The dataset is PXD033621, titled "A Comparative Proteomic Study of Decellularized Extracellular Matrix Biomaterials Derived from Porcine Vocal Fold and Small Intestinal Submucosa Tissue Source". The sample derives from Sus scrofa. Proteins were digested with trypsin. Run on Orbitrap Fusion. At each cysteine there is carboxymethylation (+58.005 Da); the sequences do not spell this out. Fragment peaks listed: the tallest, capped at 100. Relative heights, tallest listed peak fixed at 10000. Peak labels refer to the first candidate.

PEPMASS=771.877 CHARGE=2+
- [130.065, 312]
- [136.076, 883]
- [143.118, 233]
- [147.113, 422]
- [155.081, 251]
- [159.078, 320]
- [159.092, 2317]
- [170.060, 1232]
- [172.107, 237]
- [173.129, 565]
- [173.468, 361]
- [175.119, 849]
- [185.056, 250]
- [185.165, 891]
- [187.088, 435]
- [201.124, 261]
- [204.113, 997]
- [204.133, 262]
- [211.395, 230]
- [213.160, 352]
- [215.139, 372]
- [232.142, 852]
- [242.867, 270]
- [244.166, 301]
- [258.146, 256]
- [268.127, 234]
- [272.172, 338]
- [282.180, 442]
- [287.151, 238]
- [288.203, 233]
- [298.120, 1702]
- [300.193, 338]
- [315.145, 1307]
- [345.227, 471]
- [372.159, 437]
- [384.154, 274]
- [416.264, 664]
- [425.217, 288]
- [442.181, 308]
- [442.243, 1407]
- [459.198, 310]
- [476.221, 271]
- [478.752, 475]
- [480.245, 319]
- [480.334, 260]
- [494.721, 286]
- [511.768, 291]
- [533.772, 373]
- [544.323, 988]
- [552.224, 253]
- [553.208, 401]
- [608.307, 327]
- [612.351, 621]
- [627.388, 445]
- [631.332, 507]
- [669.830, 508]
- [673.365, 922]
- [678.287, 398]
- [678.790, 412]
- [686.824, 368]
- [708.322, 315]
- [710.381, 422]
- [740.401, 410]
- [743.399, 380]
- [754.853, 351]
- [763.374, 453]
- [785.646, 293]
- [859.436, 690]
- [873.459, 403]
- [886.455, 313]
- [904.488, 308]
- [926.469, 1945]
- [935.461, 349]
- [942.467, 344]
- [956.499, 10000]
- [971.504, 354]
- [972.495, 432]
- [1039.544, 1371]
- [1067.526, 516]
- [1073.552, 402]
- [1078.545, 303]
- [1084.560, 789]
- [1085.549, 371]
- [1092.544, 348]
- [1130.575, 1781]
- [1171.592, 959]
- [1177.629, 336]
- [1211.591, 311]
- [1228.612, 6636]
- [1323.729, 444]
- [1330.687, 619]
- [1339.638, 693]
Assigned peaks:
ion	m/z
W immonium	159.092
y1	175.119
y2	232.142
a2	287.151
b2-NH3	298.120
b2	315.145
y3	345.227
y4	416.264
b4	459.198
y8++	478.752
y9-H2O++	533.772
y5	544.323
y12-H2O++	669.830
y6	673.365
precursor-NH3++	763.374
y7	859.436
y8	956.499
y9-NH3	1067.526
y9	1084.560
y10	1171.592
y11-NH3	1211.591
y11	1228.612
y12-NH3	1339.638
Best match: WQGSQPWEQALGR
Assignment confidence: confident, 99%
Could also be: none close
Chemical formula: C69H99N21O20 | Monoisotopic mass: 1541.7375 Da | Bonds covered: 11 of 12